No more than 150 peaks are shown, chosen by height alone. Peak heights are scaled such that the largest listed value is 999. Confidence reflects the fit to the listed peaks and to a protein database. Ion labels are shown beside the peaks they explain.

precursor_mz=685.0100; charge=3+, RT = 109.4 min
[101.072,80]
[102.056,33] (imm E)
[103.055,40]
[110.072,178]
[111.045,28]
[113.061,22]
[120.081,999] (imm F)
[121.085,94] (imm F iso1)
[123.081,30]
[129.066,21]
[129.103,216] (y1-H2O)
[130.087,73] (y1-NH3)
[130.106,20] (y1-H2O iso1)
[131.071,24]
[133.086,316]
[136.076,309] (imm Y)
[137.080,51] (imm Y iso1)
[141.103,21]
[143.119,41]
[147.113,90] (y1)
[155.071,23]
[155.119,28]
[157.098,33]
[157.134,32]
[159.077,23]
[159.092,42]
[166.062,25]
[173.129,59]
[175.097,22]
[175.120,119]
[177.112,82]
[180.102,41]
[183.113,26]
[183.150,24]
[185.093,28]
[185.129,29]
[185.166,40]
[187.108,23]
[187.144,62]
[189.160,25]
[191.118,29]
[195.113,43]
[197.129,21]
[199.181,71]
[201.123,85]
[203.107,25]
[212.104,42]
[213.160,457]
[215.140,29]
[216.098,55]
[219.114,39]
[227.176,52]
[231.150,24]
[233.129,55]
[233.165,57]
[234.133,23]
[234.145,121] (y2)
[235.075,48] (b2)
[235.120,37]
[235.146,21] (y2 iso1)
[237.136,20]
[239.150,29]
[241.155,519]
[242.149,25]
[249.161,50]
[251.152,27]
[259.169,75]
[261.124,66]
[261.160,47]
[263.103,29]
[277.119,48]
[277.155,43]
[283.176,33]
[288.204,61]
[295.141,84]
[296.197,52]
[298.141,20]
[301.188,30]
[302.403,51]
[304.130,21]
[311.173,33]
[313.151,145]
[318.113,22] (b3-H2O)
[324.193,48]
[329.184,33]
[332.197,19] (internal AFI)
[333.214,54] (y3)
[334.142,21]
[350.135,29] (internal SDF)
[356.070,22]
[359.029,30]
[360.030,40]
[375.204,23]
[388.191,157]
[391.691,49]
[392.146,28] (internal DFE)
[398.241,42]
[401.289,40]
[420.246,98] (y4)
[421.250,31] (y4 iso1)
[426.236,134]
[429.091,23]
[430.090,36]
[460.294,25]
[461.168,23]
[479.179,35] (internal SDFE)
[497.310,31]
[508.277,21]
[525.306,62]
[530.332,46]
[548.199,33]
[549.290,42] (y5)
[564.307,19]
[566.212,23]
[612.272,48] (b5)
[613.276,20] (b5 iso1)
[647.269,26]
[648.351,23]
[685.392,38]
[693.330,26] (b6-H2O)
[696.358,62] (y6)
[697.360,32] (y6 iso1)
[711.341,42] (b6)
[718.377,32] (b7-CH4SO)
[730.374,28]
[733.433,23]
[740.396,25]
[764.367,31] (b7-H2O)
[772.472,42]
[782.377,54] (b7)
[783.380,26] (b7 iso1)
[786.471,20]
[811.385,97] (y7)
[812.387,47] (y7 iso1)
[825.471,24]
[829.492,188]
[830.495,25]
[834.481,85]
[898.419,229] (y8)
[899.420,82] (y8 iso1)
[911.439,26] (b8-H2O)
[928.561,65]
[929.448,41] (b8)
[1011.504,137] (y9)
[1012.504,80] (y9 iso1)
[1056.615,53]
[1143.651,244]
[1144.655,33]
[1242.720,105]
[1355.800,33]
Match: M[+15.9949]STYLVAFIISDFESVSK
Match probability: 99%
Mods: oxidation on M1
Formula: C94H145N19O30S
Monoisotopic mass: 2052.0125 Da
Cleavages seen: 14 of 17
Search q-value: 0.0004
Neutral mass: 2052.008 Da
Order not shown by the fragments: M1-S2, T3-L5

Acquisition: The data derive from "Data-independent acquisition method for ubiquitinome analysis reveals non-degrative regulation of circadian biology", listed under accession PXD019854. Taxonomy: Homo sapiens. The sample: strain: U2OS; material: cells; treatment: MG132 (proteasome inhibitor); dose: 10 µM; time: 4 h; medium: DMEM with 10% fetal bovine serum; extract: diGly (K-ε-GG) antibody enrichment; fraction: pool P2. The digesting enzyme was trypsin. How were the spectra acquired? On Q Exactive, using HCD.